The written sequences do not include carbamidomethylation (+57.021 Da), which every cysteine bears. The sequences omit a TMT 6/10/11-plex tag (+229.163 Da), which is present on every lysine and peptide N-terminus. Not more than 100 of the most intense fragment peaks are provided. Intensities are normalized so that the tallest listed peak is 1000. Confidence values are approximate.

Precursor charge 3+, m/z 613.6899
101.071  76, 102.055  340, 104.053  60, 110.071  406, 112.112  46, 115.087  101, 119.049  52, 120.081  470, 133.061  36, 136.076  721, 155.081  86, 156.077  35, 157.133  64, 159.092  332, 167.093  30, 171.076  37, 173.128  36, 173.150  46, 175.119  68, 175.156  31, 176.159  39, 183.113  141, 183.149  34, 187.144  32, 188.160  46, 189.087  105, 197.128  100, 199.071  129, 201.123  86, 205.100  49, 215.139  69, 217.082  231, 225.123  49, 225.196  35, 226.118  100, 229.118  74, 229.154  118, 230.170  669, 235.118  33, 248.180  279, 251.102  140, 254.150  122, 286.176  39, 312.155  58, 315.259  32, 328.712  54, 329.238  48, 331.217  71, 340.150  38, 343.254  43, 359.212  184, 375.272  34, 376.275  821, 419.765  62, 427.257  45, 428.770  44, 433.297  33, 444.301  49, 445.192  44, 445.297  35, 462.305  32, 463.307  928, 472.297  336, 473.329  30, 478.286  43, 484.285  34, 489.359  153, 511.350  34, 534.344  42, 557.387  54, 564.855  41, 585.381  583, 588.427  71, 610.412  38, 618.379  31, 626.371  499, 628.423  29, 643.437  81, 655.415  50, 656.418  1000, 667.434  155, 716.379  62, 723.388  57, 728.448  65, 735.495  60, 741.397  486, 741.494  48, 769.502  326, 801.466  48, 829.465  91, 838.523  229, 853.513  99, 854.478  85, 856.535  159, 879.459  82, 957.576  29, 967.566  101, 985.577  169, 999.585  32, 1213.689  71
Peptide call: ELLALSELDYSK (confident)
Formula: C78[13C]8H141N15[15N]2O26
Precursor mass error: +2.0 ppm
Explained intensity: 64%
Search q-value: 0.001
From protein: 6-phosphogluconolactonase (PGLS, I3J0J1)
Precursor neutral mass: 1838.048 Da
Peak annotations: y1 376.275, y2 463.307, y3 626.371, y4 741.397, y5 854.478, b1 359.212, b2 472.297, b3 585.381, b4 656.418, b5 769.502, b6 856.535, b7 985.577, b9 1213.689, y2-H2O 445.297, y4-H2O 723.388, b6-H2O 838.523, b7-H2O 967.566, a1 331.217, a2 444.301, a3 557.387, a4 628.423, a7 957.576, internal LS-CO 173.128, internal LS-H2O 183.113, internal SE-CO 189.087, internal SE-H2O 199.071, internal LS 201.123, internal SE 217.082, internal LD 229.118, internal YS 251.102, internal SELD 445.192, immonium E 102.055, immonium Y 136.076, whole tag 230.170

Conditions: Sample organism: Oreochromis niloticus niloticus. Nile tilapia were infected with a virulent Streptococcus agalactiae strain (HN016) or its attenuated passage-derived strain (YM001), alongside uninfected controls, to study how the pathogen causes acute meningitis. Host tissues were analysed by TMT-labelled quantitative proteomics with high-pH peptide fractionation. Experimental condition: fraction: 10. Digestion was done with trypsin. Instrument: Q Exactive (fragmentation by HCD).